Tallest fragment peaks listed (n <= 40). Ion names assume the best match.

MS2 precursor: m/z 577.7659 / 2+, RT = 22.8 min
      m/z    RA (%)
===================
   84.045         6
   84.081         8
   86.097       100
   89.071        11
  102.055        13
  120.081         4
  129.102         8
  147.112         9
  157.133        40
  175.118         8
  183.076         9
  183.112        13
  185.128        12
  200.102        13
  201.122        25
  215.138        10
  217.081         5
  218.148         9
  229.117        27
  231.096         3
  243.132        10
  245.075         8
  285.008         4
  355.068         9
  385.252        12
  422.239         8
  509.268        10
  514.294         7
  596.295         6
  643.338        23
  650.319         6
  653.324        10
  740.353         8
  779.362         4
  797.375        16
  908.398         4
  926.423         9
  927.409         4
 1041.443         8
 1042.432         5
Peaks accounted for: imm. E-H2O = 84.045, imm. K-NH3 = 84.081, imm. L/I = 86.097, imm. E = 102.055, imm. F = 120.081, y1-H2O = 129.102, y1 = 147.112, a2 = 201.122, internal DE-CO = 217.081, y2 = 218.148, b2 = 229.117, internal DE = 245.075, y4 = 422.239, y5 = 509.268, y6 = 596.295, y7 = 653.324, y8 = 740.353, y9-H2O = 779.362, y9 = 797.375, y10-H2O = 908.398, y10 = 926.423, y11 = 1041.443
Candidate: LDEGSGSSGFAK
How sure: almost certain
Mods: none; Formula: C48H75N13O20; Theoretical neutral mass: 1153.5251 Da; Error: -6.8 ppm; Intensity explained: 60%; Bonds covered: 10 of 11; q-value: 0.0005; From protein: Type II secretion system protein GspN (NITMOv2_2112, A0A0K2GCE7); Species: Nitrospira moscoviensis; Neutral mass: 1153.517 Da; Stretches of unproven order: G9-F10

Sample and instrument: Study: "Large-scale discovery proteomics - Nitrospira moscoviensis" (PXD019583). The specimen is from Nitrospira moscoviensis. The sample: run type: fraction series; strain: M-1; genome: NZ_CP011801.1; material: cells; medium: NOB mineral salts medium with nitrite; setting: membrane bioreactor, steady state; extract: soluble protein fraction, high pH reversed-phase fractionated; fraction: high pH fraction 1. Cleaved with trypsin. Measurements were performed with Q Exactive as the instrument.